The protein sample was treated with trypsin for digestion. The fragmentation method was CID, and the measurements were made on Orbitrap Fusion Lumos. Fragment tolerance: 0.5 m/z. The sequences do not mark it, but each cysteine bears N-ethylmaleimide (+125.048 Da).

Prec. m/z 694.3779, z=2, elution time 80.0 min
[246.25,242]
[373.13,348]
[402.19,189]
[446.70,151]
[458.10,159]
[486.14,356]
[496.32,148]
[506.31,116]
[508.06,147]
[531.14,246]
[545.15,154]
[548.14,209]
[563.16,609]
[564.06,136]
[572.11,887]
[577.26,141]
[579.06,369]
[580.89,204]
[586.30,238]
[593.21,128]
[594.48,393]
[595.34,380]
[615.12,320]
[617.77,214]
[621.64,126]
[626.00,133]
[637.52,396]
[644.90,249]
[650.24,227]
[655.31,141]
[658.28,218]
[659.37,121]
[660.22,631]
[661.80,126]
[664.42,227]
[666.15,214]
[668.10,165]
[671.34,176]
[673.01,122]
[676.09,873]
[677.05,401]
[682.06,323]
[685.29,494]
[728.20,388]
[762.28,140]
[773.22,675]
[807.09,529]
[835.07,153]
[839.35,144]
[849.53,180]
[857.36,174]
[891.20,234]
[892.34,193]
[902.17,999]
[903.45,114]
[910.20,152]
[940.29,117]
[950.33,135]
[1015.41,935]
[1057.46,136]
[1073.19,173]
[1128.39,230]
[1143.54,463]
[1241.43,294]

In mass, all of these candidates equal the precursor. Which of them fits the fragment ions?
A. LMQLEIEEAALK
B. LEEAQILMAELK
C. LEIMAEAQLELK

A, which is LMQLEIEEAALK.

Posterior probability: 99%
Fragment matches:
m/z 402.19: y4
m/z 531.14: y5 +E
m/z 660.22: y6 +E
m/z 773.22: y7 +I
m/z 902.17: y8 +E
m/z 1015.41: y9 +L
m/z 508.06: y9++
m/z 1143.54: y10 +Q
m/z 572.11: y10++
m/z 373.13: b3 +LMQ
m/z 486.14: b4 +L
m/z 615.12: b5 +E
m/z 728.20: b6 +I
m/z 857.36: b7 +E
m/z 1057.46: b9 +EA
m/z 1128.39: b10 +A
m/z 1241.43: b11 +L
m/z 839.35: b7-H2O
m/z 458.10: a4
m/z 685.29: parent-H2O++